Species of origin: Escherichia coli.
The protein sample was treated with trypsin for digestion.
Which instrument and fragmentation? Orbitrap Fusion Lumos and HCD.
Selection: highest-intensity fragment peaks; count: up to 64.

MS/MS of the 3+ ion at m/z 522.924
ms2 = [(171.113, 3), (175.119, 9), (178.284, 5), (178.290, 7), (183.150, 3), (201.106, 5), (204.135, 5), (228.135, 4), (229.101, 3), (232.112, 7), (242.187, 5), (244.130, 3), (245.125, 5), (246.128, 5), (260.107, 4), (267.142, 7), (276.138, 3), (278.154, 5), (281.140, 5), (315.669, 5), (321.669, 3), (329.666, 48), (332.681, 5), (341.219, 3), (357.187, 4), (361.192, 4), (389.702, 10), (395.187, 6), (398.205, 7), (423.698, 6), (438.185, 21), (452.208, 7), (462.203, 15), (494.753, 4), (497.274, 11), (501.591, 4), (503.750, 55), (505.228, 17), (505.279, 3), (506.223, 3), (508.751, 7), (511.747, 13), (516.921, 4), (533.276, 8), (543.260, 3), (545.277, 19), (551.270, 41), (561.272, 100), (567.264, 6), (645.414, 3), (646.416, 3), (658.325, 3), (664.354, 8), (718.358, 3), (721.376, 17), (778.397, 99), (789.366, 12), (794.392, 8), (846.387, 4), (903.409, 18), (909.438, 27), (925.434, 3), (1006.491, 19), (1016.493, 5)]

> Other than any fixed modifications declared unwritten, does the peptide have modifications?
Yes, the peptide carries oxidation on M4 and carbamidomethylation on C12.

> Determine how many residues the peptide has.
Peptide length = 14 residues.

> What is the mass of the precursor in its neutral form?
1565.750 Da = 3 × (m/z − 1.00728).

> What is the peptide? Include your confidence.
KDAM(+15.99)VPMGGLLC(+57.02)MK
Confidence in the match: secure, 99%
Other candidates: none close

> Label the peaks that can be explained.
* 171.113 = internal GL
* 201.106 = internal PM-CO
* 228.135 = internal GGL
* 229.101 = internal PM
* 244.130 = b2
* 276.138 = y4++
* 278.154 = y2
* 281.140 = b5++
* 329.666 = b6++
* 332.681 = y5++
* 341.219 = internal GGLL
* 361.192 = y6++
* 389.702 = y7++
* 395.187 = b7++
* 398.205 = b4-CH4SO
* 423.698 = b8++
* 438.185 = y3
* 452.208 = b9++
* 462.203 = b4
* 497.274 = b5-CH4SO
* 501.591 = prec-CH4SO+++
* 503.750 = y9++
* 508.751 = b10++
* 516.921 = prec-H2O+++
* 533.276 = a5
* 543.260 = b5-H2O
* 551.270 = y4
* 561.272 = b5
* 658.325 = b6
* 664.354 = y5
* 721.376 = y6
* 778.397 = y7
* 789.366 = b7
* 846.387 = b8
* 903.409 = b9
* 909.438 = y8
* 1006.491 = y9
* 1016.493 = b10